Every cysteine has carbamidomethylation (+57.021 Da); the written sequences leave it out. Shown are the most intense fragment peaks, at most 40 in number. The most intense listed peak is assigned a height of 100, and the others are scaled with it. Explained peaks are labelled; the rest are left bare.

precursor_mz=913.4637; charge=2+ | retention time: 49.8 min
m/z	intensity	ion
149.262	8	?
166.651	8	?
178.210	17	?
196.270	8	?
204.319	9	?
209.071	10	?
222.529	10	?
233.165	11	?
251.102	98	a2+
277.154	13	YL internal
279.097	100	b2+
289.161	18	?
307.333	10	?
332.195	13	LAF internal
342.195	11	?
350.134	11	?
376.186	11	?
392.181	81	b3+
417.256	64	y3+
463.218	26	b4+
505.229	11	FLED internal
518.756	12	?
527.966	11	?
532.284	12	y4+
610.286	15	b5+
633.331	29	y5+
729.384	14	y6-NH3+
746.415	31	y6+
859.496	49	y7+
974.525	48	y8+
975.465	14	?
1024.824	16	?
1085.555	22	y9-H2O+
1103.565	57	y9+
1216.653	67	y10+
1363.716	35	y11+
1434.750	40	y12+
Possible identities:
  DYLAFLEDILTDNRK (99%)
PTMs: none
Monoisotopic mass: 1824.9258 Da
Precursor error: -7.1 ppm
Source protein: tRNA (guanosine(18)-2'-O)-methyltransferase (trmH, A5F9W1)
Organism: Flavobacterium johnsoniae
Observed mass: 1824.913 Da
Residues the ladder does not order: D1-Y2, N13-K15

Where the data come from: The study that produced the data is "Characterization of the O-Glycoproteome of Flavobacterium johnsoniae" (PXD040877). This sample is of Flavobacterium johnsoniae UW101 origin. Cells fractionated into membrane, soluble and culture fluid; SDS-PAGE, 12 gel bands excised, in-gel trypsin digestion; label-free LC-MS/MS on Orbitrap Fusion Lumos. Experimental condition: strain: UW101; material: soluble fraction; extract: SDS-PAGE gel bands, trypsin digest. Digested with trypsin. Which instrument? Orbitrap Fusion Lumos.